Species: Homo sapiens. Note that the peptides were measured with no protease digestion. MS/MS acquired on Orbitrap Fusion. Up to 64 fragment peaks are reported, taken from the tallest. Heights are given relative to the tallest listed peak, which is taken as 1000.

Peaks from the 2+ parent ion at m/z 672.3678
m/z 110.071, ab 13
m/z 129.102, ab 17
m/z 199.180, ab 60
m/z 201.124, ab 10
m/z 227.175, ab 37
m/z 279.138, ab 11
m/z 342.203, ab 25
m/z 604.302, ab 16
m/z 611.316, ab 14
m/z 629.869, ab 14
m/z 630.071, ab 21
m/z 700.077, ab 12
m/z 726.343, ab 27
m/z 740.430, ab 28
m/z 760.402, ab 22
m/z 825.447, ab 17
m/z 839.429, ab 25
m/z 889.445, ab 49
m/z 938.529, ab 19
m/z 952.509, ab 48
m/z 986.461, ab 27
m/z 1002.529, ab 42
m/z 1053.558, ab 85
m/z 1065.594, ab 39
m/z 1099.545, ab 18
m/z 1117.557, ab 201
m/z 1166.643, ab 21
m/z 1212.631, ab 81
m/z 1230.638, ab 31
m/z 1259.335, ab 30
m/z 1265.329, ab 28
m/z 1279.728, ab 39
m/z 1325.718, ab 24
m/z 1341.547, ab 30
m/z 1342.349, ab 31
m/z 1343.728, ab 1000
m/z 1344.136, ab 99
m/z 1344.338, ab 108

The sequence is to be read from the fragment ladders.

Precursor m/z 672.3678 at 2+ works out to 1342.721 Da neutral mass.

y series from the C-terminal end, starting value H2O + H+ (19.018):
y2 279.138: +260.120 = a gap that could be L/I + M(+15.99), or P + Y
y(n) 604.302: +325.164 = a gap, not read here
y(n) 760.402: +156.100 = R
y(n) 889.445: +129.043 = E
y(n) 1002.529: +113.084 = L/I
y(n) 1117.557: +115.028 = D
y(n) 1230.638: +113.081 = L/I
From the last y ion to the intact peptide (MH+): 113.09 = L/I

b series | from N-terminus | start H+ (1.007):
b2 227.175: +226.168 = perhaps L/I + L/I
b3 342.203: +115.028 = D
b(n) 740.430: +398.227 = a gap, not read here
b(n) 952.509: +212.079 = a gap that could be D + P
b(n) 1065.594: +113.085 = L/I
b(n) 1212.631: +147.037 = M(+15.99)
Subtract the last b ion from the whole peptide (MH+, less water): 113.09 = L/I

The steps fix LLDLER(212.079 Da)LM[+15.9949]L, where a mass stands for residues that they leave open. L stands for leucine or isoleucine, which have the same mass.

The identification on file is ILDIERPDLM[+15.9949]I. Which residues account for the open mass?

212.079: PD, 212.080 by calculation
Peptide mass: 1342.717 Da (calculated).

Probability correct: 99%
Explained peaks:
279.14	y2
604.30	y5
760.40	y6
889.45	y7
1002.53	y8
1117.56	y9
1230.64	y10
227.18	b2
342.20	b3
740.43	b6
952.51	b8
1065.59	b9
1212.63	b10
825.45	y7-CH4SO
938.53	y8-CH4SO
1053.56	y9-CH4SO
1099.55	y9-H2O
1166.64	y10-CH4SO
199.18	a2
1343.73	parent